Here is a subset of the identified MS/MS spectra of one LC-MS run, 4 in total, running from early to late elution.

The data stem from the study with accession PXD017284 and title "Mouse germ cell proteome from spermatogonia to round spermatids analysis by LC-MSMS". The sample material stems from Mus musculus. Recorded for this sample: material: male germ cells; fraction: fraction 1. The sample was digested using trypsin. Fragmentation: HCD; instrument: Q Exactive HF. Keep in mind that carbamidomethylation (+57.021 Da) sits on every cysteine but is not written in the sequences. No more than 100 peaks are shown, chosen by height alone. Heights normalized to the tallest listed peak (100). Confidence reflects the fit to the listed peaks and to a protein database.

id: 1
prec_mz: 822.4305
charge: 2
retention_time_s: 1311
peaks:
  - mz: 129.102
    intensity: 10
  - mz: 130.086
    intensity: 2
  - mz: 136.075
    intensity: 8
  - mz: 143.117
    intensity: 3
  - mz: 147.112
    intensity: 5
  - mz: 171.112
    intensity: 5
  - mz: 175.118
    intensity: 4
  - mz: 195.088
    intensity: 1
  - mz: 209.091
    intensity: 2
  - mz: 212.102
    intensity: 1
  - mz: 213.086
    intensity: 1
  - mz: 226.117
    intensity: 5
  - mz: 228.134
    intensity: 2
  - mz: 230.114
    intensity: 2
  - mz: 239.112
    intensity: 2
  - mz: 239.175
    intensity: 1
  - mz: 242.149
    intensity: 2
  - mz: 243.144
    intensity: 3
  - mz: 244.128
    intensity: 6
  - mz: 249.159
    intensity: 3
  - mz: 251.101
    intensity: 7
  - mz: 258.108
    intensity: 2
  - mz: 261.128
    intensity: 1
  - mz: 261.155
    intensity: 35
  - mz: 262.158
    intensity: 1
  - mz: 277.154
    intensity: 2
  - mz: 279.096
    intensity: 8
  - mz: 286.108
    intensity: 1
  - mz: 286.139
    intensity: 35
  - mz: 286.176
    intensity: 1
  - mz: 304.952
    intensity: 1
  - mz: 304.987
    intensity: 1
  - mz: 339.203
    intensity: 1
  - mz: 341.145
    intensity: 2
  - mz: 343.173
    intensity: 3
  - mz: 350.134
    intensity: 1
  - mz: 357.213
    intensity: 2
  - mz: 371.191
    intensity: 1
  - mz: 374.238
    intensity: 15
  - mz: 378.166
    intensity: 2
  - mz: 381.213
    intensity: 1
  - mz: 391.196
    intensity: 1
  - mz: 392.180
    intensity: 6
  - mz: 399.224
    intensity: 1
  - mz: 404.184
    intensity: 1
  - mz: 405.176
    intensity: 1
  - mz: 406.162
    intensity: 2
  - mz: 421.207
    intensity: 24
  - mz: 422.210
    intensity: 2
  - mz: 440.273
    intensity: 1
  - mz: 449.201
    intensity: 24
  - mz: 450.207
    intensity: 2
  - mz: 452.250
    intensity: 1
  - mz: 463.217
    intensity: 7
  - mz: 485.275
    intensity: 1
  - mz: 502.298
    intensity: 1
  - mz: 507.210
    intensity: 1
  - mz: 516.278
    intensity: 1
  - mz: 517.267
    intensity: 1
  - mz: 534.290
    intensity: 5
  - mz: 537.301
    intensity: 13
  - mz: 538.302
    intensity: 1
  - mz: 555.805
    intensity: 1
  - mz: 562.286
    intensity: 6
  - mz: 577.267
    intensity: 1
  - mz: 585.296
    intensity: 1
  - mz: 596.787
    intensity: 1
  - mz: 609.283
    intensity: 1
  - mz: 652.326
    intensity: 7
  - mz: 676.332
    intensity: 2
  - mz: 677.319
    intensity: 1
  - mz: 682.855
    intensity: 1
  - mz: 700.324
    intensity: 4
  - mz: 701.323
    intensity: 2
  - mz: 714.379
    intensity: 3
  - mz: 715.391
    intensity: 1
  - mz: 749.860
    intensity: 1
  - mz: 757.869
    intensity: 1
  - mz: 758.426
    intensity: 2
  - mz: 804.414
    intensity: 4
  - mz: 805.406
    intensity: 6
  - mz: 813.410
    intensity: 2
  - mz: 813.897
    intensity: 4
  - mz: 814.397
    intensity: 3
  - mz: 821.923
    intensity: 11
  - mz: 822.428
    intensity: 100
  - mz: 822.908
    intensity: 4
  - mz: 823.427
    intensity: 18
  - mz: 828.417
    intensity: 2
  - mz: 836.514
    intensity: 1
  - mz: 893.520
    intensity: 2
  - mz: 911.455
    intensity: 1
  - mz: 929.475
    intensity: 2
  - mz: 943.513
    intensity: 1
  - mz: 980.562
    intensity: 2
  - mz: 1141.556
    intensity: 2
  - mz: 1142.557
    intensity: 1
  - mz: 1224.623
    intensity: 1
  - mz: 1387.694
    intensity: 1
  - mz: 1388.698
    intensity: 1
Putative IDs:
* RADLEDKTPDQLNK picked at isotope +1 [highly likely]
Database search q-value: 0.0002
Protein: 52 kDa repressor of the inhibitor of the protein kinase (Thap12, Q9CUX1)
Measured neutral mass: 1642.846 Da (M+1 peak)
Interpreted peaks:
- y1, 147.112
- y2, 261.155
- y3, 374.238
- y4, 502.298
- y6, 714.379
- y8, 943.513
- b3, 343.173
- b5, 585.296
- b6, 700.324
- b7, 828.417
- b8, 929.475
- b10, 1141.556
- y1-H2O, 129.102
- y1-NH3, 130.086
- y2-H2O, 243.144
- y2-NH3, 244.128
- y3-NH3, 357.213
- y4-NH3, 485.275
- b8-H2O, 911.455
- b12-H2O++, 682.855
- precursor-NH3++, 813.410
- precursor++, 821.923
- int(PDQ), 341.145
- y2 iso1, 262.158
- b6 iso1, 701.323
- precursor++ iso1, 822.428
- b10 iso1, 1142.557

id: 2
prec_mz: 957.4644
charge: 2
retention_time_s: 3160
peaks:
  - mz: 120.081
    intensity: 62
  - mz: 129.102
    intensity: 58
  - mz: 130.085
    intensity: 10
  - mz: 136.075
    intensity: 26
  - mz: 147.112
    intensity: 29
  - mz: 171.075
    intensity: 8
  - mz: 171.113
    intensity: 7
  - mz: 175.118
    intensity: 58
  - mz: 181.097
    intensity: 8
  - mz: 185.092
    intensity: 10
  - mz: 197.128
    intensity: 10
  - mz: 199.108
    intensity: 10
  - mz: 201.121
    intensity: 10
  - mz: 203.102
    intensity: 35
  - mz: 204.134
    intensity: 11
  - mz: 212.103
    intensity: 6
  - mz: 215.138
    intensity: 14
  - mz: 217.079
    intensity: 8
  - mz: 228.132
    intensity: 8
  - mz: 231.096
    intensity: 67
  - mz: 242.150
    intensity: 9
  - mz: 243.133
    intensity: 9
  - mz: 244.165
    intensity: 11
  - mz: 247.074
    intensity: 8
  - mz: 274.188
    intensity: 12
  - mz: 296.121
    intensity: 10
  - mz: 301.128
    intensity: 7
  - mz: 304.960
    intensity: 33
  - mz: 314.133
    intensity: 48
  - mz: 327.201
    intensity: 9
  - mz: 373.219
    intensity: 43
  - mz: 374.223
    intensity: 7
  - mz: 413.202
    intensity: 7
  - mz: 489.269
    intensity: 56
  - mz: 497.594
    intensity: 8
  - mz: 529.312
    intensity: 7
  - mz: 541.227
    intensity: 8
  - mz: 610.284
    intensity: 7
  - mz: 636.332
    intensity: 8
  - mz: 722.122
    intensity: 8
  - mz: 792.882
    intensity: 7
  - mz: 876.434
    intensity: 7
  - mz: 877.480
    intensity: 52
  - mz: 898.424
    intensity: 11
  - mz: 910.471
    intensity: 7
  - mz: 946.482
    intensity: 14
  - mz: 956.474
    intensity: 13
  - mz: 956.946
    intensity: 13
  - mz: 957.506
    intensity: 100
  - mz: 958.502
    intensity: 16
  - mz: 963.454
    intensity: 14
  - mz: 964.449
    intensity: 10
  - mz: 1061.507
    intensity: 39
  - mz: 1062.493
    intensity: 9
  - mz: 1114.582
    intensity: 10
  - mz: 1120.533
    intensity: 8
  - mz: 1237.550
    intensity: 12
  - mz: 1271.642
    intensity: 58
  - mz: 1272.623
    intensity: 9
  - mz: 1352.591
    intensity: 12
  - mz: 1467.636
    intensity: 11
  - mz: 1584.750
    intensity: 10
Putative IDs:
* TEVPTDPLN(deam)SLEQPTSGK [highly likely]
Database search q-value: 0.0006
Protein: Mis18-binding protein 1 (Mis18bp1, Q80WQ8)
Measured neutral mass: 1912.914 Da
Interpreted peaks:
- y1, 147.112
- y2, 204.134
- y5, 489.269
- y9, 946.482
- y10, 1061.507
- y12, 1271.642
- y12++, 636.332
- y15, 1584.750
- y15++, 792.882
- b2, 231.096
- y1-H2O, 129.102
- y1-NH3, 130.085
- y17-NH3++, 898.424
- a2, 203.102
- int(PTD-H2O), 296.121
- int(PTD), 314.133
- int(VPTD), 413.202

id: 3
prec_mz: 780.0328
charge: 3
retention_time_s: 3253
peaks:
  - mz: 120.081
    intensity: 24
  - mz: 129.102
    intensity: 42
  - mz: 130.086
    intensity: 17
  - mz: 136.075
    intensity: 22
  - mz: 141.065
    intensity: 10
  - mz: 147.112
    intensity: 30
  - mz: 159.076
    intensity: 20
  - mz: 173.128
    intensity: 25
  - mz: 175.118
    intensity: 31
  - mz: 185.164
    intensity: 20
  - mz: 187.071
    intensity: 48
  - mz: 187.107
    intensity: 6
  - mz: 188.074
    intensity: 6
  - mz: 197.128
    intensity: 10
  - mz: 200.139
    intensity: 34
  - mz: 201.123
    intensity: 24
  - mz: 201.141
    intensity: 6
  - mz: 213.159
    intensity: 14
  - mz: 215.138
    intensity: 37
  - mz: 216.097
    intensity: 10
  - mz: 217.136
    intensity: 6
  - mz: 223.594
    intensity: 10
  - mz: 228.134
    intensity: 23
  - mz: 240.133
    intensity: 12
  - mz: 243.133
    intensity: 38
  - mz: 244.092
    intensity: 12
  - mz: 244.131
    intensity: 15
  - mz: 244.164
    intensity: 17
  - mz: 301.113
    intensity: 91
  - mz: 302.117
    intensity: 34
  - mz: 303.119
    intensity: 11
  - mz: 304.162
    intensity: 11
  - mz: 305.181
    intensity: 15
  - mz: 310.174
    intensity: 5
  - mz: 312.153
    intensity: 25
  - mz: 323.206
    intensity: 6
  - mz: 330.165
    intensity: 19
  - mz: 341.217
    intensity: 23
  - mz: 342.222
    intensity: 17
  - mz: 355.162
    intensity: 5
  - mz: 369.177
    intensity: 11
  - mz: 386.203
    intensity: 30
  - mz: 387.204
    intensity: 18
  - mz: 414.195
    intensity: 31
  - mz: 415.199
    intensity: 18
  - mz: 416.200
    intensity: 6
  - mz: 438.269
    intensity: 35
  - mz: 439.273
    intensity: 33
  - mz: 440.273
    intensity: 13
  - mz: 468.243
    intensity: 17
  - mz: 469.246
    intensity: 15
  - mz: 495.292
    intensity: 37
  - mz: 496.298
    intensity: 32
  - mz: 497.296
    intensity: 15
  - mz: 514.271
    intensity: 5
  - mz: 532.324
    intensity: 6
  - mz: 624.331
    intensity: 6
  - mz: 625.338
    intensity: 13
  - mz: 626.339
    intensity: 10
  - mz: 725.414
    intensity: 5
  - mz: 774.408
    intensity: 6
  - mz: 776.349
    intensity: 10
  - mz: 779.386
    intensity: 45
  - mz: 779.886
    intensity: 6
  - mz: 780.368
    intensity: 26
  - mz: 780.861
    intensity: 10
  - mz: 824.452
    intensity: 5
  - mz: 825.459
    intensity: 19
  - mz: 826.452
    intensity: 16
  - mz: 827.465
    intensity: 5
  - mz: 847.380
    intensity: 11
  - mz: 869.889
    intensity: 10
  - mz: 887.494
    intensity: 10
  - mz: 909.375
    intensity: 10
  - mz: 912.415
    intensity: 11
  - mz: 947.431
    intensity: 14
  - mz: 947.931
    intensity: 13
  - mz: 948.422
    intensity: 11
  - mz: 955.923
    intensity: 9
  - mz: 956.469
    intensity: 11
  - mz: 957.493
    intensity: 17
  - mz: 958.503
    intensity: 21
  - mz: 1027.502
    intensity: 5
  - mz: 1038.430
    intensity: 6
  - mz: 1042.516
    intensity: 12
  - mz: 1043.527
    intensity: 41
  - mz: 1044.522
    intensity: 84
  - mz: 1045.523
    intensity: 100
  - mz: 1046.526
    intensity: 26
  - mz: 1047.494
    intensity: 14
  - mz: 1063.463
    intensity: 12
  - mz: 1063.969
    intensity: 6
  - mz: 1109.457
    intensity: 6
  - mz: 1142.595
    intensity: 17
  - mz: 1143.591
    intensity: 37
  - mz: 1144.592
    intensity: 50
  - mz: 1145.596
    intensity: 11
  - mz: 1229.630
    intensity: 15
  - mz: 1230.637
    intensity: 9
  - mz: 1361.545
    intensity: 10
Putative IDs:
* LESIASVFKDHAEEGSSEDGTK picked at isotope +2 [almost certain]
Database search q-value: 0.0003
Protein: G patch domain-containing protein 8 (Gpatch8, A2A6A1)
Measured neutral mass: 2337.077 Da (M+2 peak)
Interpreted peaks:
- y1, 147.112
- y3, 305.181
- y9, 909.375
- y11, 1109.457
- y13, 1361.545
- y18++, 947.431
- b2, 243.133
- b3, 330.165
- y1-H2O, 129.102
- y1-NH3, 130.086
- b3-H2O, 312.153
- a2, 215.138
- imm. F, 120.081
- y18++ iso1, 947.931

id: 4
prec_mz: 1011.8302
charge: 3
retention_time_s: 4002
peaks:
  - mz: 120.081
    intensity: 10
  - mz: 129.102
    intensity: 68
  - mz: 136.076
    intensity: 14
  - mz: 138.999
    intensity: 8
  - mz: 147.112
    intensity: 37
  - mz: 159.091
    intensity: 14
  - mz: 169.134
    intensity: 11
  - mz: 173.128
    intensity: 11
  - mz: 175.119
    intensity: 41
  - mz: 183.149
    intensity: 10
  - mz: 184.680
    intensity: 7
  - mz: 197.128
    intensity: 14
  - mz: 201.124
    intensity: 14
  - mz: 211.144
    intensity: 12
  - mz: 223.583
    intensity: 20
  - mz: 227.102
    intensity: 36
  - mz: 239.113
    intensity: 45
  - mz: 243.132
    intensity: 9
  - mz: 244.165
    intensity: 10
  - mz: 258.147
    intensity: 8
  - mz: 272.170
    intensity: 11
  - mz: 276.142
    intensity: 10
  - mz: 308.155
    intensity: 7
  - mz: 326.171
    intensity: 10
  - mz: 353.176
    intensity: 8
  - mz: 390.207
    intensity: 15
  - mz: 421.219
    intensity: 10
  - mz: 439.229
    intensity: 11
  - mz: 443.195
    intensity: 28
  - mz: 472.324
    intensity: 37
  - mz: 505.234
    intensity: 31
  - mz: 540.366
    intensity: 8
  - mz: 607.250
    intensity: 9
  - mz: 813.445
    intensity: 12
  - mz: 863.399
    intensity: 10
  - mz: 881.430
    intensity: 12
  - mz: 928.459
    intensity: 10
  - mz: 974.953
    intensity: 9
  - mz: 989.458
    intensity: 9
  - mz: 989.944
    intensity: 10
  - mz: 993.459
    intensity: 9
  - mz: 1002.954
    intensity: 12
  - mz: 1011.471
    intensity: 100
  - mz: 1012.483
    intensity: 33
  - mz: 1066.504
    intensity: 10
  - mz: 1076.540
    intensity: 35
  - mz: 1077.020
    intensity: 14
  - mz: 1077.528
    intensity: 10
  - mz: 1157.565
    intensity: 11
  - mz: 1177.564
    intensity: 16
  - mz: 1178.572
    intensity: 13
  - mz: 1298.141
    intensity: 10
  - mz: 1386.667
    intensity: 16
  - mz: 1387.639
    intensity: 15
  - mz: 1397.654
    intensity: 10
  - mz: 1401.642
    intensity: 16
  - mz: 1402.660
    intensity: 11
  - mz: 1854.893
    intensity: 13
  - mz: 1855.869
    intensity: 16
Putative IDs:
* HTVTPVMDPSLPEVKEDEQSPEDALLR picked at isotope +1 [highly likely]
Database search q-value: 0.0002
Protein: SUN domain-containing ossification factor (Suco, Q8C341)
Measured neutral mass: 3032.469 Da (M+1 peak)
Interpreted peaks:
- y1, 175.119
- y4, 472.324
- y7, 813.445
- y12, 1401.642
- y16, 1854.893
- y19++, 1076.540
- b2, 239.113
- b4, 439.229
- b4-H2O, 421.219
- b8-H2O, 863.399
- b13-H2O, 1386.667
- int(PEV), 326.171
- int(PVMD), 443.195